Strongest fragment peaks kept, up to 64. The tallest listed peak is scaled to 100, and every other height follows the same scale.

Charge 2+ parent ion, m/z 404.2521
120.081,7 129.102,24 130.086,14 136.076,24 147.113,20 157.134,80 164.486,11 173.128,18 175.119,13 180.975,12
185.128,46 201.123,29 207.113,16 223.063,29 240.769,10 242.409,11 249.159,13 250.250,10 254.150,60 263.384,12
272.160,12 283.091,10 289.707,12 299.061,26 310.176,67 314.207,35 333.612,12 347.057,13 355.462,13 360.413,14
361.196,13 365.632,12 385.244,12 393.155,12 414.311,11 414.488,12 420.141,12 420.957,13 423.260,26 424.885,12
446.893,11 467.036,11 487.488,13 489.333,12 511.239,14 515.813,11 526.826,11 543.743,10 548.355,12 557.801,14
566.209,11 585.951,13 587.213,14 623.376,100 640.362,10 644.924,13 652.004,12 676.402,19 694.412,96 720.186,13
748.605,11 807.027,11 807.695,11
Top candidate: LASLLYK
ID confidence: very strong
Mods: none
Monoisotopic mass: 806.4902 Da
Precursor error: -0.7 ppm
Share of listed intensity explained: 54%
Cleavages seen: 6 of 6
From protein: Uncharacterized protein (CHLRE_17g721250v5, A0A2K3CQB1)
Location: 100-106
Species: Chlamydomonas reinhardtii
Peak identities:
129.102 y1-H2O
130.086 y1-NH3
136.076 imm. Y
147.113 y1
157.134 a2
173.128 SL-CO internal
185.128 b2
201.123 SL internal
254.150 b3-H2O
272.160 b3
310.176 y2
314.207 SLL internal
385.244 b4
423.260 y3
623.376 y5
676.402 y6-H2O
694.412 y6

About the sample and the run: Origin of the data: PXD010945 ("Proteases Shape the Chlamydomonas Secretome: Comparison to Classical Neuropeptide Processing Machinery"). The sample was sourced from Chlamydomonas reinhardtii. Experimental condition: material: soluble secretome of mating gametes; extract: SDS-PAGE gel slice, tryptic digest. The enzyme used for digestion was trypsin. Data were collected on Orbitrap Fusion.